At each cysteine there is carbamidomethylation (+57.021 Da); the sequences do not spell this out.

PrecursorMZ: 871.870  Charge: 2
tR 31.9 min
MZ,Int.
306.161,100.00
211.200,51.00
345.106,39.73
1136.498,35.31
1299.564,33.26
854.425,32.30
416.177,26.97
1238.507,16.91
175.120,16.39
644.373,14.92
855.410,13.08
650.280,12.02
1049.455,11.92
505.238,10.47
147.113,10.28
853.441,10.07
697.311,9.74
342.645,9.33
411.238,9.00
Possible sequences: {"GGDDVYSGTDRN[Deamidated]GWDK": 0.90}
PTMs: deamidation on N12
Calculated monoisotopic mass: 1741.7180 Da
Bond coverage: 6 of 15
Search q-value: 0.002
Measured neutral mass: 1741.725 Da
Residues the ladder does not order: G1-D4, G8-N12, G13-D15
Assigned peaks: 147.113 [y1], 505.238 [y4], 1049.455 [y9], 1136.498 [y10], 1299.564 [y11], 650.280 [y11^2], 345.106 [b4], 1238.507 [b12]

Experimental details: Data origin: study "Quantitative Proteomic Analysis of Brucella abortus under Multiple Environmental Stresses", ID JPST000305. The sample is from Brucella abortus. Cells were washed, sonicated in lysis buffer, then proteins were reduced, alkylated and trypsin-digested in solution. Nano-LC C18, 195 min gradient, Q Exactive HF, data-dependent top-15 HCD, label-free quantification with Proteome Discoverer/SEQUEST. Sample details: strain: 104-M; material: cells. The protease here was trypsin.